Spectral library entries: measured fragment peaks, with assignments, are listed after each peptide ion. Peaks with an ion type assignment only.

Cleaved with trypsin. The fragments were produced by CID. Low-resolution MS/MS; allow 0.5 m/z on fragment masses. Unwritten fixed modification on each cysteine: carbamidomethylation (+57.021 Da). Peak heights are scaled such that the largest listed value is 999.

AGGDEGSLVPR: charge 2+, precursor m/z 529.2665
#1 [272.12,318] (y2)
#2 [371.20,114] (y3)
#3 [484.37,119] (y4)
#4 [494.00,233] (y10 2+)
#5 [519.87,999] (precursor-H2O 2+)
#6 [571.25,64] (y5)
#7 [628.38,161] (y6)
#8 [669.32,83] (b8-H2O)
#9 [757.39,86] (y7)
#10 [768.34,83] (b9-H2O)
#11 [786.38,253] (b9)
#12 [787.32,92] (b9 M+1)
ID confidence: firm, 99%

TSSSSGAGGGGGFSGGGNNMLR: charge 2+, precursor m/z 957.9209
#1 [733.34,130] (y17 2+)
#2 [777.04,999] (y18 2+)
#3 [818.37,328] (y8)
#4 [820.47,272] (y19 2+)
#5 [864.09,502] (y20 2+)
#6 [905.43,440] (y9)
#7 [949.13,384] (precursor-H2O 2+)
#8 [1097.47,143] (b14)
#9 [1109.50,188] (y11)
#10 [1166.52,146] (y12)
#11 [1223.56,227] (y13)
#12 [1280.55,190] (y14)
#13 [1337.61,343] (y15)
#14 [1338.57,165] (y15 M+1)
#15 [1408.60,125] (y16)
#16 [1465.61,127] (y17)
#17 [1723.61,117] (b21-NH3)
ID confidence: firm, 99%